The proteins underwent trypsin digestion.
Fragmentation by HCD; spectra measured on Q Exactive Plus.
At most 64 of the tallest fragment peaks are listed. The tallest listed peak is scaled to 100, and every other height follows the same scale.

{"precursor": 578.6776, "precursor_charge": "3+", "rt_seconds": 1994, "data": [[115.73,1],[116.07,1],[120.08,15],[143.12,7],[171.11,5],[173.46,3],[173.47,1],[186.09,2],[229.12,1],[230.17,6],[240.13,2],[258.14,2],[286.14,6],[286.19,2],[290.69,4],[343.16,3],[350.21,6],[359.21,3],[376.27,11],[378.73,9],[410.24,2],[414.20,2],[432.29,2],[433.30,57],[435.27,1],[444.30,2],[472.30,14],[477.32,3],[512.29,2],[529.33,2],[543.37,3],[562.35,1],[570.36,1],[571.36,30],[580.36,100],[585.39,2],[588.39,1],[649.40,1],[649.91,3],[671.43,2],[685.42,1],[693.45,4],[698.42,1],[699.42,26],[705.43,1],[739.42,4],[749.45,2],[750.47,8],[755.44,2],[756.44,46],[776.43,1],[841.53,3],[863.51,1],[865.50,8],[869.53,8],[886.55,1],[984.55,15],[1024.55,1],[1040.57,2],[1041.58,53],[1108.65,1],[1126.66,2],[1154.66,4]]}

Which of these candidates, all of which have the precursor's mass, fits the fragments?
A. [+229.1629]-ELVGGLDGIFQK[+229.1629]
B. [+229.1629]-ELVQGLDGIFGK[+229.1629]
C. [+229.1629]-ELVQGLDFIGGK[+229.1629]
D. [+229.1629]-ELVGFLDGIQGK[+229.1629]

[+229.1629]-ELVQGLDGIFGK[+229.1629], candidate B.

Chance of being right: 99%
Assigned peaks: imm. F 120.08, int. GL-CO 143.12, int. GL 171.11, int. QG 186.09, int. LD 229.12, cleaved tag 230.17, int. GLD 286.14, y_3^2+ 290.69, int. GLDG 343.16, b_1 359.21, y_1 376.27, int. QGLD 414.20, y_2 433.30, a_2 444.30, b_2 472.30, a_3 543.37, y_3-H2O 562.35, b_3 571.36, y_3 580.36, a_4 671.43, y_4 693.45, b_4 699.42, b_5-NH3 739.42, y_5 750.47, b_5 756.44, a_6 841.53, y_6 865.50, b_6 869.53, b_7 984.55, b_8-NH3 1024.55, b_8 1041.58, a_9 1126.66, b_9 1154.66